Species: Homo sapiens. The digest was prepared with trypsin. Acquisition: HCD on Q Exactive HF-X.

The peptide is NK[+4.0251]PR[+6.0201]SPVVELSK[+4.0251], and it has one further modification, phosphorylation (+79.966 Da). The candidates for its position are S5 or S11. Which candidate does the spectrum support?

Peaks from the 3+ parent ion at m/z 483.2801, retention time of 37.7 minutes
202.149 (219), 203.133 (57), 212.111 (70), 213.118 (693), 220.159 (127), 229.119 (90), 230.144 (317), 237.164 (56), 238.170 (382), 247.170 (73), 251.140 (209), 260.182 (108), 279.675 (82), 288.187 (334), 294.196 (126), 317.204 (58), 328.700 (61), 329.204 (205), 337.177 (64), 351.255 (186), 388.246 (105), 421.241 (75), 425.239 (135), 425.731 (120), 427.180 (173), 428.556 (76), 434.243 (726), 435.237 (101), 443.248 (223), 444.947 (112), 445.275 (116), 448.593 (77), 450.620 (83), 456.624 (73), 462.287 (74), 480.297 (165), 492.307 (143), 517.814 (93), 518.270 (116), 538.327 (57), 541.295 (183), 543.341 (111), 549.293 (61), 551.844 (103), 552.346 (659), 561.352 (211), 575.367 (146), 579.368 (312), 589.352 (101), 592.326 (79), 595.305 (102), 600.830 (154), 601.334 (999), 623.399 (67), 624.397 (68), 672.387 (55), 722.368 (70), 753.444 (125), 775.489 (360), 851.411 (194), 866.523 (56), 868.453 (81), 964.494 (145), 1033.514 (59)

Fits S5, not S11: y2 at 238.170, y5 at 579.368 and y7 at 775.489. Site = S5; peptide = NK[+4.0251]PR[+6.0201]S[+79.9663]PVVELSK[+4.0251].

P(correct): 0.99
Matched peaks: 238.170 -> y2, 351.255 -> y3, 480.297 -> y4, 579.368 -> y5, 775.489 -> y7, 388.246 -> y7++, 601.334 -> y10++, 247.170 -> b2, 337.177 -> b5++, 435.237 -> b7++, 549.293 -> b9++, 220.159 -> y2-H2O, 462.287 -> y4-H2O, 561.352 -> y5-H2O, 552.346 -> y10-H3PO4++, 592.326 -> y10-H2O++, 230.144 -> b2-NH3, 575.367 -> b5-H3PO4, 288.187 -> b5-H3PO4++, 450.620 -> prec-H3PO4+++, 229.119 -> int(VE), 260.182 -> int(PR[+6.0201]), 425.239 -> int(PVVE), 427.180 -> int(PR[+6.0201]S[+79.9663]), 538.327 -> int(PVVEL), 722.368 -> int(PR[+6.0201]S[+79.9663]PVV)